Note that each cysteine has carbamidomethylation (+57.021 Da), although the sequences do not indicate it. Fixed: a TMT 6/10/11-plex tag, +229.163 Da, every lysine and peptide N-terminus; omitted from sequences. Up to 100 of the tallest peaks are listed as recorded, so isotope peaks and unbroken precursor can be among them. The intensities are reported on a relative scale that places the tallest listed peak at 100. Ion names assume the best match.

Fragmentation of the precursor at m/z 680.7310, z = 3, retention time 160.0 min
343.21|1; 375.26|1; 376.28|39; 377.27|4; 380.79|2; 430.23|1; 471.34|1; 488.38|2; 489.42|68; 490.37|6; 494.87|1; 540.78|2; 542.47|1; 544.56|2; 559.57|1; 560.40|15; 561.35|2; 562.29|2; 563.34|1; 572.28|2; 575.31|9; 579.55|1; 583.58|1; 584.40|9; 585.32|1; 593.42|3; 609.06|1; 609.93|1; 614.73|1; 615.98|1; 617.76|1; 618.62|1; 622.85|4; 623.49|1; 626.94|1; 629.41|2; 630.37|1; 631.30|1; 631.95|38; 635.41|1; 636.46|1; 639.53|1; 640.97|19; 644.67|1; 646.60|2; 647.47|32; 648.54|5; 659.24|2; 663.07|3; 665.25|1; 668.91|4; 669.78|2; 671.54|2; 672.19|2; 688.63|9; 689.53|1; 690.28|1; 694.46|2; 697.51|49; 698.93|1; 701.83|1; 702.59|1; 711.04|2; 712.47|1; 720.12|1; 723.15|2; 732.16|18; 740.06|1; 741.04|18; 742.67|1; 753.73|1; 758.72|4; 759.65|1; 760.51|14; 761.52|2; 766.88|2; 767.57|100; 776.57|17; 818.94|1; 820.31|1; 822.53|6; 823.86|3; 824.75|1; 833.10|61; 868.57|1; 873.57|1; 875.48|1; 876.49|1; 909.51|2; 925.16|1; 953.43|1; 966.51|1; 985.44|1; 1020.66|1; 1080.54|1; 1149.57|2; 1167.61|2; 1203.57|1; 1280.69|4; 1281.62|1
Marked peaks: 376.28 y1, 489.42 y2, 560.40 y3, 647.47 y4, 760.51 y5, 593.42 b3, 694.46 b4, 822.53 b5, 540.78 b8++, 584.40 b9++, 1280.69 b10, 640.97 b10++, 697.51 b11++, 741.04 b12++, 776.57 b13++, 833.10 b14++, 1149.57 b9-H2O, 631.95 b10-H2O++, 688.63 b11-H2O++, 732.16 b12-H2O++, 767.57 b13-H2O++, 575.31 b3-H2O or b9-H2O++, 377.27 y1 M+1, 490.37 y2 M+1, 561.35 y3 M+1, 648.54 y4 M+1, 761.52 y5 M+1, 1281.62 b10 M+1
Sequence: LSYTQSGNSLISAIK [firm]
Formula: C85[13C]8H156N20[15N]2O28 | Cleavages seen: 10 of 14 | Protein: Protein DOP1B (DOP1B, Q9Y3R5) | Precursor neutral mass: 2039.171 Da | Order taken from the database: L1-Y3, S6-N8

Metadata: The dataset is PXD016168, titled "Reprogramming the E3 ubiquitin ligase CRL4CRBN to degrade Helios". The sample comes from Homo sapiens. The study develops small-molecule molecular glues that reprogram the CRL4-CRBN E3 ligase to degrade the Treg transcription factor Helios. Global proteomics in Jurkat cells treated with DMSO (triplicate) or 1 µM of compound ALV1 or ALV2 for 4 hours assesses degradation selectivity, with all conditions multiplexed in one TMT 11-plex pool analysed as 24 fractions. Experimental condition: run type: fraction series; strain: Jurkat; material: cells; health: T-cell acute lymphoblastic leukemia cell line; time: 4 hours; tmt channels: vehicle (DMSO) x3, ALV1 1 µM, ALV2 1 µM; fraction: 7. Peptides were produced with trypsin as the protease. Acquisition: CID on Orbitrap Fusion Lumos. Low-resolution MS/MS; allow 0.5 m/z on fragment masses.